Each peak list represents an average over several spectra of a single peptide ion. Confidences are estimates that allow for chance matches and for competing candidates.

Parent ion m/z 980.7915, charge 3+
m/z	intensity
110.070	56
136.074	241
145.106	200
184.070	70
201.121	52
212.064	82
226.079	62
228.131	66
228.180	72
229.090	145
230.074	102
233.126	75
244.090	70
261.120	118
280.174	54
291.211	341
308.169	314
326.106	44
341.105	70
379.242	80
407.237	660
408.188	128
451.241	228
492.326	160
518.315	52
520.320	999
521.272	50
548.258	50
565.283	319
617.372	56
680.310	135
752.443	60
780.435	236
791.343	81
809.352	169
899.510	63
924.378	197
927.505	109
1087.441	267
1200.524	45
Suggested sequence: [+144.1021]-YVLPYFLNNNENDIYDEDNC[+57.0215]K[+144.1021] 0.99
Theoretical neutral mass: 2939.3527 Da
Share of listed intensity explained: 92%
Cleavages seen: 14 of 20
Stretches of unproven order: L7-D13
Marked peaks:
| m/z | ion |
|---|---|
| 136.07 | immonium Y |
| 145.11 | whole tag |
| 226.08 | internal NE-H2O |
| 228.13 | internal LN |
| 229.09 | internal NN |
| 230.07 | internal ND |
| 233.13 | internal PY-CO |
| 244.09 | internal NE |
| 261.12 | internal PY |
| 280.17 | a1 |
| 291.21 | y1 |
| 308.17 | b1 |
| 379.24 | a2 |
| 407.24 | b2 |
| 408.19 | internal PYF |
| 451.24 | y2 |
| 492.33 | a3 |
| 520.32 | b3 |
| 521.27 | internal LPYF |
| 548.26 | y3-NH3 |
| 565.28 | y3 |
| 617.37 | b4 |
| 680.31 | y4 |
| 752.44 | a5 |
| 780.44 | b5 |
| 791.34 | y5-H2O |
| 809.35 | y5 |
| 899.51 | a6 |
| 924.38 | y6 |
| 927.51 | b6 |
| 1087.44 | y7 |
| 1200.52 | y8 |

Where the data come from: This sample is of Plasmodium falciparum origin. The technique used to fragment the peptides was HCD.